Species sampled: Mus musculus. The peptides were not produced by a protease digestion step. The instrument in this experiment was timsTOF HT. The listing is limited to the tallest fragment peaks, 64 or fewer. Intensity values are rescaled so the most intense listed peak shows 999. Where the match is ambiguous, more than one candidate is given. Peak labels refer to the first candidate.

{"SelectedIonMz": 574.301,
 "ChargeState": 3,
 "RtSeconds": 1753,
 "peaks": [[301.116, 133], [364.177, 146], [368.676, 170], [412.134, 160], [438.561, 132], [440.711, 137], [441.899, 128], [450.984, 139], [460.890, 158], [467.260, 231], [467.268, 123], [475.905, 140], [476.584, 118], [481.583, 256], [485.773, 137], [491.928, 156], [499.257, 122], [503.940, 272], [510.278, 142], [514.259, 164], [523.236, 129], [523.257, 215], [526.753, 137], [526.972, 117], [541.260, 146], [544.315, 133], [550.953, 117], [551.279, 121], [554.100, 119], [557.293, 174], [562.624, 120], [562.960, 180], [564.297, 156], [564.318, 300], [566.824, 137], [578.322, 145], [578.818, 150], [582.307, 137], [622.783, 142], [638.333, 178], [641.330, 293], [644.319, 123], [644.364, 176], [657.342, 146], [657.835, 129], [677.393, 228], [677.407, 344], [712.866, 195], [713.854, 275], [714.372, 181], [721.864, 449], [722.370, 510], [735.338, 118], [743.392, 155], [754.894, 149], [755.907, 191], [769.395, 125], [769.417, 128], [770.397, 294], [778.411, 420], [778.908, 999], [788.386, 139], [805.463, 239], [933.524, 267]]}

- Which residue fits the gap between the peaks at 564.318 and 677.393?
  Difference 113.075, in line with leucine or isoleucine (L/I) (residue mass 113.084).

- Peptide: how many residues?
  14 amino acid residues.

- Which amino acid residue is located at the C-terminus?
  The residue is phenylalanine (F).

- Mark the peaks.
  564.318  y(4)
677.393  y(5) +L
805.463  y(6) +Q
933.524  y(7) +Q
467.260  y(7)^2
582.307  y(9)^2 +TE
788.386  b(7)
657.342  b(11)^2
721.864  b(12)^2 +E
778.411  b(13)^2 +L
541.260  b(5)-NH3
641.330  b(6)-H2O
712.866  b(12)-H2O^2
769.395  b(13)-H2O^2
499.257  EQQL internal
722.370  b(12)^2 isotope

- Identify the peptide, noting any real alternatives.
  - QKEATTEQQLRELF	99%

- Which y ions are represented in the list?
  y4, y5, y6, y7 and y9.